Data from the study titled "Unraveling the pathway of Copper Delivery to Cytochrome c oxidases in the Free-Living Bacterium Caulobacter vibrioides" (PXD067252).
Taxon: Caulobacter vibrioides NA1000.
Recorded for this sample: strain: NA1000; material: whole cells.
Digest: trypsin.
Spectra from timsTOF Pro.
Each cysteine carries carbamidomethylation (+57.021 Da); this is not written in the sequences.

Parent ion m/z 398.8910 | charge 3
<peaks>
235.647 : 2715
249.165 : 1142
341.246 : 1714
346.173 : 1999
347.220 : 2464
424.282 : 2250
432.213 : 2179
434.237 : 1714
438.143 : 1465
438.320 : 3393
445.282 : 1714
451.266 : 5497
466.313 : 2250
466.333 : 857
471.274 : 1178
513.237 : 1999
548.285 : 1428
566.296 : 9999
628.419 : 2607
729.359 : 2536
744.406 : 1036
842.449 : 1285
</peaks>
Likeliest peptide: VRPLYDYLR
Conf.: 99%
Mods: none; Chemical formula: C56H87N15O14; Calculated monoisotopic mass: 1193.6557 Da; Intensity explained: 55%; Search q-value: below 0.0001; Protein's organism: Caulobacter vibrioides
Peak annotations: 451.266 y3 | 566.296 y4 | 729.359 y5 | 842.449 y6 | 466.313 b4 | 744.406 b6 | 434.237 y3-17 | 548.285 y4-18 | 438.320 a4